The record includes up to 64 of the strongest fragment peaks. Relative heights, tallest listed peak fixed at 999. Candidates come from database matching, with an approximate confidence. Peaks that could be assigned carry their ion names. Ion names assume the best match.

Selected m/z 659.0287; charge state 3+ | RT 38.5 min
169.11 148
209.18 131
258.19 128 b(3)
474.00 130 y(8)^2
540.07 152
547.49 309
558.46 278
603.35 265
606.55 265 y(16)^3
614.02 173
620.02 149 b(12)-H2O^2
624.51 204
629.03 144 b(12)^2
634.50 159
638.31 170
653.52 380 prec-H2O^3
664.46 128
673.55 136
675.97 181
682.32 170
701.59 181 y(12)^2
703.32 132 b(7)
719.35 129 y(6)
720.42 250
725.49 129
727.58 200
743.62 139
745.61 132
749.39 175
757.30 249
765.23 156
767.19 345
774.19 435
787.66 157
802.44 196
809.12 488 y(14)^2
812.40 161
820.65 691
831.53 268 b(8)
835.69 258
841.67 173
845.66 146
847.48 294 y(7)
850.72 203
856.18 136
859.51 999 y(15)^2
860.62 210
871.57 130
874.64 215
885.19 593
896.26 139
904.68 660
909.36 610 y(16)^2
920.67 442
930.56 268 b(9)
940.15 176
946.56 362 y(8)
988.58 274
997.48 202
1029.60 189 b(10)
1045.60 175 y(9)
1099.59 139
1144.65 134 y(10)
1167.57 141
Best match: SAVTSQEKVVVQEESVKK (99%)
PTMs: none
Theoretical neutral mass: 1974.0633 Da
Mass error: +0.5 ppm
Intensity explained: 35%
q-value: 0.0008
Precursor neutral mass: 1974.064 Da
Residues whose order the peaks leave open: S1-A2, S5-Q6, E13-K18

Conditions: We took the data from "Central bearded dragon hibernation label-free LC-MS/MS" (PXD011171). The sample was obtained from Pogona vitticeps. The digestion used trypsin. Mass spectrometer: Orbitrap Fusion Lumos. Fragment m/z values are accurate only to about 0.5.